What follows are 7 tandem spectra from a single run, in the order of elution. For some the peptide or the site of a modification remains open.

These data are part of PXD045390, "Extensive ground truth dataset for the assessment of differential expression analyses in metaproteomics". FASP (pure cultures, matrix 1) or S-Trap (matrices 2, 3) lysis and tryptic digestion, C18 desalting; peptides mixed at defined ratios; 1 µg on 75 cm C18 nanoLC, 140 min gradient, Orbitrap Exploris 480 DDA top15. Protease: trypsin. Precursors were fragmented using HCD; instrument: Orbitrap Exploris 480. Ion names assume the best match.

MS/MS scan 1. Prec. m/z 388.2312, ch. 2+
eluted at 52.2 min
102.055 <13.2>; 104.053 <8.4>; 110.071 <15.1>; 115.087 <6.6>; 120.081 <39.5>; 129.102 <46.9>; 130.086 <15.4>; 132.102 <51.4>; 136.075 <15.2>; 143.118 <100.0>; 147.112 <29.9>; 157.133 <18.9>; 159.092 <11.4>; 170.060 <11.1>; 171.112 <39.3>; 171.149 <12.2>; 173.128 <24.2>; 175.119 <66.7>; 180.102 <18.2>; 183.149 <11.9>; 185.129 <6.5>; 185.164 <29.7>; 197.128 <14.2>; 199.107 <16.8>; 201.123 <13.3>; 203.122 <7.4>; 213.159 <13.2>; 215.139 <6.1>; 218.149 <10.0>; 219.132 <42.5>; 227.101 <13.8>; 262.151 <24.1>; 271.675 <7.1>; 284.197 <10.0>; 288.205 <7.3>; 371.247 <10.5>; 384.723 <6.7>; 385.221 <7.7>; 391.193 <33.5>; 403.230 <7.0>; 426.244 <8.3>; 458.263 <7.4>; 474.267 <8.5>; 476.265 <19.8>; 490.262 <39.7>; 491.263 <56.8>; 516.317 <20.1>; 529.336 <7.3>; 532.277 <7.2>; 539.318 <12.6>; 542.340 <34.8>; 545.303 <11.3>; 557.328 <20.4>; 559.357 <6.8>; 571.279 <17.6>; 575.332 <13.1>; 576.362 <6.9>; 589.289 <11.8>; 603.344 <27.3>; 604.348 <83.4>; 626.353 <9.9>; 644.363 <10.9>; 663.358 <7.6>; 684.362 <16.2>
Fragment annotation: 132.102 -> y1 +L, 219.132 -> y2 +S, 458.263 -> b4, 557.328 -> b5 +V, 644.363 -> b6 +S, 201.123 -> y2-H2O, 539.318 -> b5-H2O, 626.353 -> b6-H2O, 529.336 -> a5, 102.055 -> imm E
Top hit: KVETVSL [85%]
Precursor error: -1.1 ppm | Precursor neutral mass: 774.448 Da

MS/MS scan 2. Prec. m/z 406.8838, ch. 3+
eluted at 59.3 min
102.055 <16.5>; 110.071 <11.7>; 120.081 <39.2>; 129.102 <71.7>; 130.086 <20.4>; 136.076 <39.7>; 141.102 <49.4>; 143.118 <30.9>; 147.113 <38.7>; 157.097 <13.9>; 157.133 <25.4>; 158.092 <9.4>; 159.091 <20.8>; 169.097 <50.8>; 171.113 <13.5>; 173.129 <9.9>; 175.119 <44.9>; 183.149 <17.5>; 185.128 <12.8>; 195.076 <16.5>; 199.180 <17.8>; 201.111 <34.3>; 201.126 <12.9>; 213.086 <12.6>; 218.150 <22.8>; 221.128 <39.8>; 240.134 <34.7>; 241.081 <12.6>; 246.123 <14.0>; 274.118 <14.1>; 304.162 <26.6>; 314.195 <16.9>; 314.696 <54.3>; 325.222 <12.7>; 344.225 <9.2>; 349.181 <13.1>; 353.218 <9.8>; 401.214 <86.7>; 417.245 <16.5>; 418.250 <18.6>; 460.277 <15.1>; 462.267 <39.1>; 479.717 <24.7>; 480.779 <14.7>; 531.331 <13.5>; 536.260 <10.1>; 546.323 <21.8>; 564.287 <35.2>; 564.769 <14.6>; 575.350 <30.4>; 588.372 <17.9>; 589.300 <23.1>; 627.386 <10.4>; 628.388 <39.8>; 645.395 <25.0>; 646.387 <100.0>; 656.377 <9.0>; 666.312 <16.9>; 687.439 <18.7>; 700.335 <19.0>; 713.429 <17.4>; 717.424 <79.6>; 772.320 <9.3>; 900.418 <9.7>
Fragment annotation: 147.113 -> y1 +K, 218.150 -> y2 +A, 460.277 -> y4 +LE, 588.372 -> y5 +K, 687.439 -> y6 +V, 344.225 -> y6++, 480.779 -> y8++ +SW, 129.102 -> y1-H2O, 130.086 -> y1-NH3, 201.126 -> y2-NH3, 241.081 -> b2-H2O, 102.055 -> a1, 159.091 -> imm W
Top hit: EESWVKLEAK [99%]
Precursor error: +0.3 ppm | Precursor neutral mass: 1217.630 Da

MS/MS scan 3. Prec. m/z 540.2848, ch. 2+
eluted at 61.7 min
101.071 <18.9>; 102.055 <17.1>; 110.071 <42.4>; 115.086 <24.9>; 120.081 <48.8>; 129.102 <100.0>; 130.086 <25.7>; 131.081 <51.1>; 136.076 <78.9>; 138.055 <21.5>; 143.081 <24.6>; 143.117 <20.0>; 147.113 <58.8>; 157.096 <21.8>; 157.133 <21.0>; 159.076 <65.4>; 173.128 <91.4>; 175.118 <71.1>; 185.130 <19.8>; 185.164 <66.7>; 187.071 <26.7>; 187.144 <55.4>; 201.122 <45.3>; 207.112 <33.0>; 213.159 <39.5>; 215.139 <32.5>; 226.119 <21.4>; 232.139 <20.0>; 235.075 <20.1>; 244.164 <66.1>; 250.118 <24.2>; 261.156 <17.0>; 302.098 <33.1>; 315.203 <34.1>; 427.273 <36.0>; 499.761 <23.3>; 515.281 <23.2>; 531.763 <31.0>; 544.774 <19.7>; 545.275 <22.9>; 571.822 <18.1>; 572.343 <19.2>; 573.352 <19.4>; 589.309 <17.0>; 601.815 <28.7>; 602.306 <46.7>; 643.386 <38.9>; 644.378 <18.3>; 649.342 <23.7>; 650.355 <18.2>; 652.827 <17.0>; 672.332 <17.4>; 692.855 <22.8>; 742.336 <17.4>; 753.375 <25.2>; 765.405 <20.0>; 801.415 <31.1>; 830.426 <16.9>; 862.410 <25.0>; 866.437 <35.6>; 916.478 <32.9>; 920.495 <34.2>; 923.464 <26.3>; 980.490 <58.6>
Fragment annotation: 147.113 -> y1 +K, 261.156 -> y2 +N, 765.405 -> y6, 866.437 -> y7 +T, 923.464 -> y8 +G, 980.490 -> y9 +G, 157.096 -> b2 +VG, 130.086 -> y1-NH3, 801.415 -> b8-H2O, 129.102 -> a2, 531.763 -> precursor-NH3++
Top hit: VGGTMM[Oxidation]ILNK [65%] / VGGTM[Oxidation]MILNK [35%]
Positional isomers that this scan does not fully resolve.
Precursor neutral mass: 1078.555 Da

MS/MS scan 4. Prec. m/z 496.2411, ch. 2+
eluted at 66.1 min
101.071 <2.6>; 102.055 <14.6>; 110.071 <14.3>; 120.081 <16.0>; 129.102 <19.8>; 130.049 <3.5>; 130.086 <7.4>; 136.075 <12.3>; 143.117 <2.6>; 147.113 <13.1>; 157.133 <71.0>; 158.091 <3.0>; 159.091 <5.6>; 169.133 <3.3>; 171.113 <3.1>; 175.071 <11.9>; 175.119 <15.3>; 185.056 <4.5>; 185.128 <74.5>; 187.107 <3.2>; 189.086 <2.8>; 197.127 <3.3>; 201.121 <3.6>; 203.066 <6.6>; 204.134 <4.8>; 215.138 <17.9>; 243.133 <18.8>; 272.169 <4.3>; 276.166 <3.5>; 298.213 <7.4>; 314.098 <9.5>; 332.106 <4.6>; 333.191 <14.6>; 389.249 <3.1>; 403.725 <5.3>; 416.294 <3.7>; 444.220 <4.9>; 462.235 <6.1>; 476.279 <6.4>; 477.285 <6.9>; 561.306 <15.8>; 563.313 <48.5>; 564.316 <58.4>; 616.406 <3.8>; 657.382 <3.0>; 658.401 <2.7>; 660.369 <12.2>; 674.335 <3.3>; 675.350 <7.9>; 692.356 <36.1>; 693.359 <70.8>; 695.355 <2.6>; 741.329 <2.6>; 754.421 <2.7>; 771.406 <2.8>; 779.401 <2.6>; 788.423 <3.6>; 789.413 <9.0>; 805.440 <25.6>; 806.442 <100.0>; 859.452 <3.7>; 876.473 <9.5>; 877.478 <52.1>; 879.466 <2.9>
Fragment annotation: 147.113 -> y1 +K, 333.191 -> y2 +W, 462.235 -> y3 +E, 561.306 -> y4 +V, 660.369 -> y5 +V, 789.413 -> y6 +E, 203.066 -> b2 +DS, 332.106 -> b3 +E, 129.102 -> y1-H2O, 130.086 -> y1-NH3, 444.220 -> y3-H2O, 771.406 -> y6-H2O, 185.056 -> b2-H2O, 314.098 -> b3-H2O, 175.071 -> a2, 102.055 -> imm E, 159.091 -> imm W
Top hit: DSEVVEWK [90%]
Precursor error: +1.8 ppm | Precursor neutral mass: 990.468 Da
Another precursor seems to contribute: LALESSLTR, charge 2, m/z 495.29; its peaks: 175.119 -> y1, 185.128 -> b2, 276.166 -> y2, 298.213 -> b3, 389.249 -> y3, 476.279 -> y4, 563.313 -> y5, 692.356 -> y6, 805.440 -> y7, 876.473 -> y8

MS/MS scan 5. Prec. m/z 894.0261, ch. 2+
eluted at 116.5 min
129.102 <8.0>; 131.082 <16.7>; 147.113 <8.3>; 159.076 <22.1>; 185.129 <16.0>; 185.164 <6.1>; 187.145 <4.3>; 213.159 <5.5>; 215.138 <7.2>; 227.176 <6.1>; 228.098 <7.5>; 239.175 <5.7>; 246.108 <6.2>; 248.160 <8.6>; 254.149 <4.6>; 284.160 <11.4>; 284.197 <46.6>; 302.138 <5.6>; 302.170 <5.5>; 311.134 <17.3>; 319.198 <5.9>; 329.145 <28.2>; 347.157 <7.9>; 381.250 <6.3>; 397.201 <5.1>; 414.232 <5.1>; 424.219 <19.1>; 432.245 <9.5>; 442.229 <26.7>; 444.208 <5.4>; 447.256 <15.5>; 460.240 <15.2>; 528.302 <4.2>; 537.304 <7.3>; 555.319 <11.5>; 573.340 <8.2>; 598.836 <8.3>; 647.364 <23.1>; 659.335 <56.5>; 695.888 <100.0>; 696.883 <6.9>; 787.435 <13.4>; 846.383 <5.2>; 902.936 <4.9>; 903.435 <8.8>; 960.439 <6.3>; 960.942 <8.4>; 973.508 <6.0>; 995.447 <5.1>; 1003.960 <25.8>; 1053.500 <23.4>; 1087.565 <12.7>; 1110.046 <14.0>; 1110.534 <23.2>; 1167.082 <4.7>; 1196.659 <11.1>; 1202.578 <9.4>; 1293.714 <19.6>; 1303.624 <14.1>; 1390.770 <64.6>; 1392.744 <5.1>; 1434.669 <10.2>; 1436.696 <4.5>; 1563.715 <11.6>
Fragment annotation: 1196.659 -> y12, 598.836 -> y12++, 1293.714 -> y13 +P, 647.364 -> y13++, 1390.770 -> y14 +P, 695.888 -> y14++, 185.129 -> b2 +AL, 284.197 -> b3 +V
Top hit: ALVLPPPGGPSIVSVVER [90%]
Precursor error: +1.3 ppm | Precursor neutral mass: 1786.038 Da
Another precursor seems to contribute: SASTLLVSDLQEMTDNWKPDGAATK, charge 3, m/z 893.44; its peaks: 147.113 -> y1, 159.076 -> b2, 246.108 -> b3, 248.160 -> y2, 319.198 -> y3, 347.157 -> b4, 447.256 -> y5, 460.240 -> b5, 659.335 -> y7, 787.435 -> y8, 973.508 -> y9, 1202.578 -> y11, 1303.624 -> y12, 1434.669 -> y13, 1563.715 -> y14

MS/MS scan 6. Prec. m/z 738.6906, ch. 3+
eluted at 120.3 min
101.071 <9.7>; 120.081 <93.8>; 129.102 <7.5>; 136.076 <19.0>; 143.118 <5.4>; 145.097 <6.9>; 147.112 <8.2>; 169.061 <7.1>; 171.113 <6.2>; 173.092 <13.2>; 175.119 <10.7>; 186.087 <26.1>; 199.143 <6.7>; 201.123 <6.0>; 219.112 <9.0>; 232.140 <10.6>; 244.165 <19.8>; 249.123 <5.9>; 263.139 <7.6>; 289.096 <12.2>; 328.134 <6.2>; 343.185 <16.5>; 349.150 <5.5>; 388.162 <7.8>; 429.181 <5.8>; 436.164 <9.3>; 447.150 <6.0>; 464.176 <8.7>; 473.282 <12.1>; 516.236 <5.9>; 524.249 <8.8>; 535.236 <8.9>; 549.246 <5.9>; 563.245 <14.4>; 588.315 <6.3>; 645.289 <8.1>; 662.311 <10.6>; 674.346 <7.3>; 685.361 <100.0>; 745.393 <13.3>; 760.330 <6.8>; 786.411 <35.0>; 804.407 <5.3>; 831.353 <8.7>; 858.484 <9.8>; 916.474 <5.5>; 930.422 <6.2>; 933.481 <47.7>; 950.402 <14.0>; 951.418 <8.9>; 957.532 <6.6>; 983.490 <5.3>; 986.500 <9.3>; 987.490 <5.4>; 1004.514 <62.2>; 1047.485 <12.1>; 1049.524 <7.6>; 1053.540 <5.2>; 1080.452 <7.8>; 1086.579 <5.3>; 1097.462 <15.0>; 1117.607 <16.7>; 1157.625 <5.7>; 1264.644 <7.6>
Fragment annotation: 175.119 -> y1 +R, 473.282 -> y4 +QVA, 588.315 -> y5 +D, 685.361 -> y6 +P, 343.185 -> y6++, 786.411 -> y7 +T, 933.481 -> y8 +F, 1004.514 -> y9 +A, 1117.607 -> y10 +I, 186.087 -> b2 +AN, 349.150 -> b3 +Y, 464.176 -> b4 +D, 563.245 -> b5 +V, 662.311 -> b6 +V, 950.402 -> b8 +C[Carbamidomethyl]Q, 1097.462 -> b9 +F, 986.500 -> y9-H2O, 987.490 -> y9-NH3, 169.061 -> b2-NH3, 447.150 -> b4-NH3, 645.289 -> b6-NH3, 1080.452 -> b9-NH3, 143.118 -> internal-VA-CO, 171.113 -> internal-VA, 199.143 -> internal-VV, 219.112 -> internal-AF, 249.123 -> internal-FT, 289.096 -> internal-C[Carbamidomethyl]Q, 388.162 -> internal-VC[Carbamidomethyl]Q, 436.164 -> internal-C[Carbamidomethyl]QF, 535.236 -> internal-VC[Carbamidomethyl]QF, 549.246 -> internal-C[Carbamidomethyl]QFI, 101.071 -> imm Q, 120.081 -> imm F, 136.076 -> imm Y
Top hit: ANYDVVC[Carbamidomethyl]QFIAFTPDQVAR [99%]
Precursor error: -3.4 ppm | Precursor neutral mass: 2213.050 Da
Another precursor seems to contribute: TAVEDPM[Oxidation]AVQAEVLAEIGMPK, charge 3, m/z 739.04; its peaks: 147.112 -> y1, 173.092 -> b2, 244.165 -> y2, 745.393 -> y7, 831.353 -> b8, 930.422 -> b9, 1086.579 -> y10, 1157.625 -> y11

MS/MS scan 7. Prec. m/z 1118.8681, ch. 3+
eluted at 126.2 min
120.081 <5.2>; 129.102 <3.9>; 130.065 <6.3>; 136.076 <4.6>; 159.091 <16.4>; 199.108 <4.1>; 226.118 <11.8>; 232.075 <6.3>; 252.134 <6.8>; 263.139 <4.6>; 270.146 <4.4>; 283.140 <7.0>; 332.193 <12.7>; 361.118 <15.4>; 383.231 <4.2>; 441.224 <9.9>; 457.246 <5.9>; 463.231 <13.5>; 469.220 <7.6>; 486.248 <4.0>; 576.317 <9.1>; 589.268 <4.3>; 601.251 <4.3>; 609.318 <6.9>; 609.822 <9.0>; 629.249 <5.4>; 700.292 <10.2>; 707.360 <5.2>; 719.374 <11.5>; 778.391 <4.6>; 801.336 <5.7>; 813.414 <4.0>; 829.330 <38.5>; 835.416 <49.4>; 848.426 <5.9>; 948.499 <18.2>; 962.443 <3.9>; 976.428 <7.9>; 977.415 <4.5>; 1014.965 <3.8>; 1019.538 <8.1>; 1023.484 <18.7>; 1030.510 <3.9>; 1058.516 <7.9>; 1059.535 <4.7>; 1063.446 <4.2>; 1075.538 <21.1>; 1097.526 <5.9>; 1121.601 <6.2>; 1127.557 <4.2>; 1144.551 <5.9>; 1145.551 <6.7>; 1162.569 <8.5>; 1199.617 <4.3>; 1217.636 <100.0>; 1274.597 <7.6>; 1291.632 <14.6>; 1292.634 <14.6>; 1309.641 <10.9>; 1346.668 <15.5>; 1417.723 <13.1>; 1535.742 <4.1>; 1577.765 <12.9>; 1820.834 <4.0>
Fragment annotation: 332.193 -> y4, 463.231 -> y5 +M, 576.317 -> y6 +I, 707.360 -> y7 +M, 778.391 -> y8 +A, 835.416 -> y9 +G, 948.499 -> y10 +I, 1019.538 -> y11 +A, 1217.636 -> y13 +PT, 609.318 -> y13++, 1346.668 -> y14 +E, 1417.723 -> y15 +A, 1577.765 -> y16 +C[Carbamidomethyl], 1820.834 -> y18 +GW, 1023.484 -> y20++ +PQ, 263.139 -> b2 +VY, 719.374 -> b7, 848.426 -> b8 +E, 962.443 -> b9 +N, 1075.538 -> b10 +L, 1162.569 -> b11 +S, 1309.641 -> b12 +F, 129.102 -> y1-H2O, 1199.617 -> y13-H2O, 1014.965 -> y20-NH3++, 589.268 -> b6-NH3, 1058.516 -> b10-NH3, 1144.551 -> b11-H2O, 1145.551 -> b11-NH3, 1291.632 -> b12-H2O, 1292.634 -> b12-NH3, 199.108 -> internal-PT, 226.118 -> internal-PQ, 232.075 -> internal-C[Carbamidomethyl]A, 252.134 -> internal-PTA-H2O, 270.146 -> internal-PTA, 283.140 -> internal-PQG, 361.118 -> internal-C[Carbamidomethyl]AE, 383.231 -> internal-PTAI, 469.220 -> internal-PQGW, 629.249 -> internal-PQGWC[Carbamidomethyl], 700.292 -> internal-PQGWC[Carbamidomethyl]A, 120.081 -> imm F, 136.076 -> imm Y, 159.091 -> imm W, 609.822 -> y13++ isotope
Top hit: VYTGANIENLSFPQGWC[Carbamidomethyl]AEPTAIGAMIMGGAK [99%]
Precursor error: -1.7 ppm | Precursor neutral mass: 3353.582 Da